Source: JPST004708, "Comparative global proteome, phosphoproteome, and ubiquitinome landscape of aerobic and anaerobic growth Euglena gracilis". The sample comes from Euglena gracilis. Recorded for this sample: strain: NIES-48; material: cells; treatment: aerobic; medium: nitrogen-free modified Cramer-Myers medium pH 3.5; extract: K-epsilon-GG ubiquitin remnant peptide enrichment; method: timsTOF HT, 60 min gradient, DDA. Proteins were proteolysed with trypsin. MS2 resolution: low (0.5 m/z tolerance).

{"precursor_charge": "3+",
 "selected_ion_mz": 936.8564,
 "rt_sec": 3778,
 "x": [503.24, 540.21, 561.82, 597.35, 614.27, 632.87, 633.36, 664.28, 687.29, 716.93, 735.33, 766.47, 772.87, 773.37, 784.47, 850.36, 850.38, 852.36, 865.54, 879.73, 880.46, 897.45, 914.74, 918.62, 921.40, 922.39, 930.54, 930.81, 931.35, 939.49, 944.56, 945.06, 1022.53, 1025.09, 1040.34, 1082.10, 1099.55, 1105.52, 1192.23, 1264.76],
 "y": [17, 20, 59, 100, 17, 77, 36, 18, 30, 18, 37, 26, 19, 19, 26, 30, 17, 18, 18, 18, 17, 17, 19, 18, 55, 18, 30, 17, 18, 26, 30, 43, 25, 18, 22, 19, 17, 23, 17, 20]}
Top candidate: RVVQLAVVSGIAAPAISAALAYFDSYR
Confidence in the match: 99%
Formula: C129H206N34O36
Calculated monoisotopic mass: 2807.5334 Da
Matched intensity: 56%
Cleavages seen: 11 of 26
Source protein: 6-phosphogluconate dehydrogenase, decarboxylating (gnd, B2NIV9)
Protein positions: 410-436
Observed mass: 2807.547 Da
Ions assigned: 540.21 (y4) | 687.29 (y5) | 850.36 (y6) | 921.40 (y7) | 1105.52 (y9) | 772.87 (y14(2+)) | 1022.53 (y20(2+)) | 766.47 (b7) | 865.54 (b8) | 561.82 (b11(2+)) | 597.35 (b12(2+)) | 1264.76 (b13) | 632.87 (b13(2+)) | 716.93 (b15(2+)) | 852.36 (b18(2+)) | 945.06 (b20(2+)) | 930.81 (prec-H2O(3+)) | 922.39 (y7 13C)